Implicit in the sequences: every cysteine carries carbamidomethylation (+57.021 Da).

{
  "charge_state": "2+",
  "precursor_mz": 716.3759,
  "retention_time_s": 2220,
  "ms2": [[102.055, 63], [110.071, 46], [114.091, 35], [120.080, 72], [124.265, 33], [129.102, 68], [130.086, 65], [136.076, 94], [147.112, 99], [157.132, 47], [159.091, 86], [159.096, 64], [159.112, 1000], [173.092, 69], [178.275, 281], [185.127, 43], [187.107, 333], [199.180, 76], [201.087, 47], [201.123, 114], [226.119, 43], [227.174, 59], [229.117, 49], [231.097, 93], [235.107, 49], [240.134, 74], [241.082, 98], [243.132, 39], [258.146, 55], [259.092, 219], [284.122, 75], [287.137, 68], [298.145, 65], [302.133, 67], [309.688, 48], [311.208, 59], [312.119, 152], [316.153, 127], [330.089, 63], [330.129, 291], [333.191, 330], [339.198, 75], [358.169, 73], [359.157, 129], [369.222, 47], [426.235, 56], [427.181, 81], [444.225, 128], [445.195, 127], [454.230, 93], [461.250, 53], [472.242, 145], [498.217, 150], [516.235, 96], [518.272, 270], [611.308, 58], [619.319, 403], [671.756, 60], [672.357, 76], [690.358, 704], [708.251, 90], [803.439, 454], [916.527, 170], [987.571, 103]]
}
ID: SVEEALLATGQWK, 99%
Modified residues: none; Chemical formula: C64H102N16O21; Precursor mass error: -2.3 ppm; Share of listed intensity explained: 77%; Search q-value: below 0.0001; From protein: Thrombospondin-1 (THBS1, P07996); Position in protein: 142-154; Neutral mass: 1430.737 Da
Annotation: imm. E (102.055); y1-H2O (129.102); y1-NH3 (130.086); y1 (147.112); internal-AL-CO (157.132); imm. W (159.091); a2 (159.112); internal-AT (173.092); internal-AL (185.127); b2 (187.107); internal-LL-CO (199.180); internal-EA (201.087); internal-VE-CO (201.123); internal-LL (227.174); internal-VE (229.117); internal-EE-CO (231.097); internal-EE-H2O (241.082); internal-EE (259.092); internal-TGQ (287.137); b3-H2O (298.145); internal-EEA-H2O (312.119); b3 (316.153); internal-EEA (330.129); y2 (333.191); b4-H2O (427.181); y3-NH3 (444.225); b4 (445.195); y3 (461.250); b5-H2O (498.217); b5 (516.235); y4 (518.272); b6-H2O (611.308); y5 (619.319); y6-H2O (672.357); y6 (690.358); y7 (803.439); y8 (916.527); y9 (987.571)

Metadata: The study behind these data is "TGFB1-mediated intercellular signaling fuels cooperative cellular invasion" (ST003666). Sample origin: Homo sapiens. Proteolysis was carried out with trypsin. Which instrument and fragmentation? Thermo Orbitrap Fusion Lumos Tribrid and HCD.